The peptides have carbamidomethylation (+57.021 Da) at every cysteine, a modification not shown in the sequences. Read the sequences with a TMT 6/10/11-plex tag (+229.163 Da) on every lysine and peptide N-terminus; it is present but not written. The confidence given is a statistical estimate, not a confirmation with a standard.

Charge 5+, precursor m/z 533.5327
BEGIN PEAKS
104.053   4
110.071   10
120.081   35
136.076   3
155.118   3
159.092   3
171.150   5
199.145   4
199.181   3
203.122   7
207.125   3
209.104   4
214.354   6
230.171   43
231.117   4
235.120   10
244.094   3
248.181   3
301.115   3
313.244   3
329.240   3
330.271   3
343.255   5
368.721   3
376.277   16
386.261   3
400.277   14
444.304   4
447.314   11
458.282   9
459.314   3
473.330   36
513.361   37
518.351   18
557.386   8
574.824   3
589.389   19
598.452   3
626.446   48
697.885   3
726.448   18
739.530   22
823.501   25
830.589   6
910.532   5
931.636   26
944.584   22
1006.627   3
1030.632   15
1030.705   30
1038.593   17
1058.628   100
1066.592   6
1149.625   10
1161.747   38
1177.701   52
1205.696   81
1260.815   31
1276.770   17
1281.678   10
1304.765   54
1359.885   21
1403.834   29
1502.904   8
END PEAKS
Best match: IDEKNFVVVMVTKPK - secure
Modifications: only the fixed ones
Theoretical neutral mass: 2662.6267 Da
Bonds covered: 13 of 14
Order not shown by the fragments: E3-K4
Matched peaks:
1058.628 → b5
1205.696 → b6
1304.765 → b7
1177.701 → a6
230.171 → whole tag
1161.747 → y6
473.330 → y2
120.081 → immonium F
1260.815 → y7
1030.705 → y5
1403.834 → b8
931.636 → y4
944.584 → b4
1359.885 → y8
1276.770 → a7
376.277 → y1
1030.632 → a5
458.282 → b2
1502.904 → b9
203.122 → internal VM-28
830.589 → y3
343.255 → b1
171.150 → internal VV-28
104.053 → immonium M
199.145 → internal VV
231.117 → internal VM
459.314 → internal TK

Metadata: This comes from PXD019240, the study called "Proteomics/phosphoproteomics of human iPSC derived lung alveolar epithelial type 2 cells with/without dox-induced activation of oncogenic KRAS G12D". Biological source: Homo sapiens. Experimental condition: strain: iPSC line with NKX2-1 GFP and SFTPC tdTomato reporters; material: iPSC-derived alveolar epithelial type 2 cells; genotype: doxycycline-inducible KRAS G12D in AAVS1; extract: whole proteome; tmt mix: doxycycline vs vehicle. The protease used was trypsin. Which instrument? Q Exactive HF-X. Fragment m/z values are singly charged equivalents where a charge could be assigned, and as recorded otherwise.